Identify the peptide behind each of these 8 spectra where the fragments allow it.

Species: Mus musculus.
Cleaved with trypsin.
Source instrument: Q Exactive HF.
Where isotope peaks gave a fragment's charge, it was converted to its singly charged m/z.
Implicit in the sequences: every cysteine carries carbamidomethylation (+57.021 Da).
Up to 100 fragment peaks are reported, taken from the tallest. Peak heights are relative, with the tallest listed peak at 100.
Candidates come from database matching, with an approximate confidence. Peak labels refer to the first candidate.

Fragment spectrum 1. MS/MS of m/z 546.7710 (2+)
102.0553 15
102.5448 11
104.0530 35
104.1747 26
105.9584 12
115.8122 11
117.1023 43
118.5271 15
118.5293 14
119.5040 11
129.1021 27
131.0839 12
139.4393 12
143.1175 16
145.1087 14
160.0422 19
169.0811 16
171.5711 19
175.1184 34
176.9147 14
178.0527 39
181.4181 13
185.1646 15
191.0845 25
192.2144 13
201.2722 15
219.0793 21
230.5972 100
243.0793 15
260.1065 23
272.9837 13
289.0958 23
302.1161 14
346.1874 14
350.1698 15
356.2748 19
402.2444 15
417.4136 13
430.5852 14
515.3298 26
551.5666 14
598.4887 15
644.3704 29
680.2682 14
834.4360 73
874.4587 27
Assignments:
175.1184: y1
402.2444: y3
515.3298: y4
644.3704: y5
874.4587: y7
219.0793: b2
302.1161: b3-18
191.0845: a2
102.0553: imm. E
104.0530: imm. M
Peptide candidates:
#1 MSTEEIVQR (99%)
Bonds covered: 5 of 8

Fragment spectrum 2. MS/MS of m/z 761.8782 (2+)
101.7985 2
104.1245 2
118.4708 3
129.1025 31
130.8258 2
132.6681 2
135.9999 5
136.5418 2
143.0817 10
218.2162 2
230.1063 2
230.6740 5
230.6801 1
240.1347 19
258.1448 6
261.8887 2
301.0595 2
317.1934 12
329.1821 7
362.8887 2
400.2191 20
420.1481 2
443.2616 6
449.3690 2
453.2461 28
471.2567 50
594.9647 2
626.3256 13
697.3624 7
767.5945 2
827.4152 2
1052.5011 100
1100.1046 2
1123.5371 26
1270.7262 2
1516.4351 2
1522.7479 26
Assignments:
317.1934: y3
626.3256: y6
1052.5011: y10
1123.5371: y11
143.0817: b2
400.2191: b4
471.2567: b5
453.2461: b5-18
443.2616: a5
1522.7479: precursor
240.1347: EK-18 internal
258.1448: EK internal
329.1821: AEK internal
Peptide candidates:
#1 AAEKAPEEAPPDAAR (90%)
Bonds covered: 5 of 14

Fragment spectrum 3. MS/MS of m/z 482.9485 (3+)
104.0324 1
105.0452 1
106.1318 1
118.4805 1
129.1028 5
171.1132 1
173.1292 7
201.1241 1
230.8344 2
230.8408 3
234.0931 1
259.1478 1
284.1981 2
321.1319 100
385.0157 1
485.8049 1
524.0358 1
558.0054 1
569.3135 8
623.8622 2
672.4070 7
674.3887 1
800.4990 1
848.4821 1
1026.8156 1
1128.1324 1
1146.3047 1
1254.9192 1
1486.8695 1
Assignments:
672.4070: y6
800.4990: y7
623.8622: y11(2+)
674.3887: y12(2+)
201.1241: b2
173.1292: a2
Peptide candidates:
#1 VTVEAFKPLLSSR (90%)
Bonds covered: 4 of 12

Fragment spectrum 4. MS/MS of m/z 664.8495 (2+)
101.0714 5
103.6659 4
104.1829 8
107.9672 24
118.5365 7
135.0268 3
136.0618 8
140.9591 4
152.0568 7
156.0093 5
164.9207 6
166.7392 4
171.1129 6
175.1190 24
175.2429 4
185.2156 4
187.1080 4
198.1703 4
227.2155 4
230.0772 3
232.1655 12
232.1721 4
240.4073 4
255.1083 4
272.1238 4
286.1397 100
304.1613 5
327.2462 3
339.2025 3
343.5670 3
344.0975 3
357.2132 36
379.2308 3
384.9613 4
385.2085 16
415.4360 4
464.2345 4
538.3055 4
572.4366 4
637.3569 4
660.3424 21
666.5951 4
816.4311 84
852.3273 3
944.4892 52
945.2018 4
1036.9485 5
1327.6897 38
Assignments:
175.1190: y1
304.1613: y2
660.3424: y5
816.4311: y7
944.4892: y8
171.1129: b2
286.1397: b3
385.2085: b4
464.2345: y8-17(2+)
357.2132: a4
272.1238: GDV internal
101.0714: imm. Q
Peptide candidates:
#1 LGDVQGVNNKER (99%)
Bonds covered: 7 of 11

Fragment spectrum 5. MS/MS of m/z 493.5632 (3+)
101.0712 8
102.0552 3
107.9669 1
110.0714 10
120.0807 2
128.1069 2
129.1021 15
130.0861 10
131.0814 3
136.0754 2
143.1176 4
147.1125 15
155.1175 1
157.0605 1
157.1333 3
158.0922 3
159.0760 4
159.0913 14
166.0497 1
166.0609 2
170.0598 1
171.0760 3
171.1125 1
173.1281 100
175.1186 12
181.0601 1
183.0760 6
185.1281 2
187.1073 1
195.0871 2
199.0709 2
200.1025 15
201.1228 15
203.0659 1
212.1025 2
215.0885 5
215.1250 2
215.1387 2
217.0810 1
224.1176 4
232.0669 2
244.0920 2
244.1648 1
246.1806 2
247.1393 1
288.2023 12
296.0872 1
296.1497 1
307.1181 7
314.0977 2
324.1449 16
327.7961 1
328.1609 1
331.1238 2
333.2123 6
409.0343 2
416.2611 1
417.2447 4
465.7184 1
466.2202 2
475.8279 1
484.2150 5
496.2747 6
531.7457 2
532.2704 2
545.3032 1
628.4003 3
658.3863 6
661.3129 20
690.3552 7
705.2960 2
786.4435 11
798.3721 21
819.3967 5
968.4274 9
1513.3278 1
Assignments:
147.1125: y1
246.1806: y2
333.2123: y3
496.2747: y4
690.3552: y6
819.3967: y7
531.7457: y9(2+)
201.1228: b2
129.1021: y1-18
130.0861: y1-17
465.7184: y8-17(2+)
173.1281: a2
331.1238: SDQ internal
101.0712: imm. Q
102.0552: imm. E
110.0714: imm. H
136.0754: imm. Y
Peptide candidates:
#1 SLESDQEGHYSVK (99%)
Bonds covered: 8 of 12

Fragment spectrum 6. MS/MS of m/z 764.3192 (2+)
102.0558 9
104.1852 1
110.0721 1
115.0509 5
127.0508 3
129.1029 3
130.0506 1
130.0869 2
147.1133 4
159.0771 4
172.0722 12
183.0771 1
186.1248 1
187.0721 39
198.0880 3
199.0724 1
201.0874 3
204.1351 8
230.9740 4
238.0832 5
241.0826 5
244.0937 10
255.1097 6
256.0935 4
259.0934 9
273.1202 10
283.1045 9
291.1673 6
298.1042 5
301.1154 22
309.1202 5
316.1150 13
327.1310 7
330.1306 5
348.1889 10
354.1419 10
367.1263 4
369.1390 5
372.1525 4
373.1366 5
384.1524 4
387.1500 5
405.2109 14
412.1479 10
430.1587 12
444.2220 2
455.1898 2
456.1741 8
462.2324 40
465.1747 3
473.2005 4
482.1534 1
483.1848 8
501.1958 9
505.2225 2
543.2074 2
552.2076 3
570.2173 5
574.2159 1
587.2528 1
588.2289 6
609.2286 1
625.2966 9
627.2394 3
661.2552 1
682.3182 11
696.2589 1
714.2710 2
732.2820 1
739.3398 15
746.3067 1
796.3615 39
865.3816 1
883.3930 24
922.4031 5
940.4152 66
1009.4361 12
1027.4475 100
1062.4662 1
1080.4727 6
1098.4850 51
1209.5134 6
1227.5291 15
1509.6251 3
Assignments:
147.1133: y1
940.4152: y8
244.0937: b2
588.2289: b5
129.1029: y1-18
130.0869: y1-17
922.4031: y8-18
570.2173: b5-18
102.0558: imm. E
Peptide candidates:
#1 NESEQELDSM[Oxidation]AMK (55%)
#2 NESEQELDSMAM[Oxidation]K (30%)
Localization is not certain.

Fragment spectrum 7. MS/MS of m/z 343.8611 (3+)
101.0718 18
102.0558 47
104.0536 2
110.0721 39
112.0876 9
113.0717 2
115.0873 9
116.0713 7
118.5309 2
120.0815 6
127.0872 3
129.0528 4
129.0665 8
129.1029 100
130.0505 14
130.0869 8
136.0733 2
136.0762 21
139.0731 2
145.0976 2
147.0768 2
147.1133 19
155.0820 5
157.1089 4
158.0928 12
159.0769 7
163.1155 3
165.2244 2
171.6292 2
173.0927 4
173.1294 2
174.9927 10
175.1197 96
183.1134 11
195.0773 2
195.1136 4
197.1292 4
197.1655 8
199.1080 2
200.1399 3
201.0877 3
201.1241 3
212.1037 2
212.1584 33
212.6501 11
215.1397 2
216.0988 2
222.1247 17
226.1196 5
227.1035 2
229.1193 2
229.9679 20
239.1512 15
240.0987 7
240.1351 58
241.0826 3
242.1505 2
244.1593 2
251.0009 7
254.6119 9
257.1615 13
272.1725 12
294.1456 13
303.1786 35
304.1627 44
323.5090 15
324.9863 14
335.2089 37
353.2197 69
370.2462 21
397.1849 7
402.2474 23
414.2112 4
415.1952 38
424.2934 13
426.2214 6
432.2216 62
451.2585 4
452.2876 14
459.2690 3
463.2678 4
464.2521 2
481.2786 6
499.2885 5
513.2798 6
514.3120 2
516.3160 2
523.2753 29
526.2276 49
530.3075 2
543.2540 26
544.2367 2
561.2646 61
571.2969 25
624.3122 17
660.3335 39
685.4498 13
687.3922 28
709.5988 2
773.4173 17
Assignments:
175.1197: y1
304.1627: y2
432.2216: y3
561.2646: y4
660.3335: y5
773.4173: y6
451.2585: y7(2+)
257.1615: b2
370.2462: b3
157.1089: y1-18
158.0928: y1-17
414.2112: y3-18
415.1952: y3-17
543.2540: y4-18
544.2367: y4-17
239.1512: b2-18
240.1351: b2-17
353.2197: b3-17
452.2876: b4-17
101.0718: a1
201.1241: VE-28 internal
229.1193: VE internal
102.0558: imm. E
112.0876: imm. R-17
Peptide candidates:
#1 QKIVEQER (99%)
Bonds covered: 7 of 7

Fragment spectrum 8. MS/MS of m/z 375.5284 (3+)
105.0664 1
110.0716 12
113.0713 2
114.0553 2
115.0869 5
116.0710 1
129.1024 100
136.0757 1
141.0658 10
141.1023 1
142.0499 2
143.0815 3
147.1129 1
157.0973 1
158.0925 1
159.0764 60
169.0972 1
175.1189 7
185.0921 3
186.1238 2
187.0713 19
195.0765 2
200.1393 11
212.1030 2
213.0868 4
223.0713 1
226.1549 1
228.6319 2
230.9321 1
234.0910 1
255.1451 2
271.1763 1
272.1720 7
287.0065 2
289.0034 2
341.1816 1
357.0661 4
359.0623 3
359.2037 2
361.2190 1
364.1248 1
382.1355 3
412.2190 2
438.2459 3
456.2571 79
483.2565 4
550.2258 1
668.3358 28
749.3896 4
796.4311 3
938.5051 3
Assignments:
175.1189: y1
272.1720: y2
359.2037: y3
456.2571: y4
228.6319: y4(2+)
668.3358: y6
796.4311: y7
938.5051: y9
187.0713: b2
158.0925: y1-17
255.1451: y2-17
438.2459: y4-18
159.0764: a2
115.0869: AA-28 internal
143.0815: AA internal
157.0973: PS-28 internal
185.0921: PS internal
200.1393: AK internal
213.0868: PD internal
226.1549: KP internal
271.1763: AAK internal
341.1816: KPD internal
412.2190: AKPD internal
Peptide candidates:
#1 DAAAKPDPSPR (99%)
Bonds covered: 7 of 10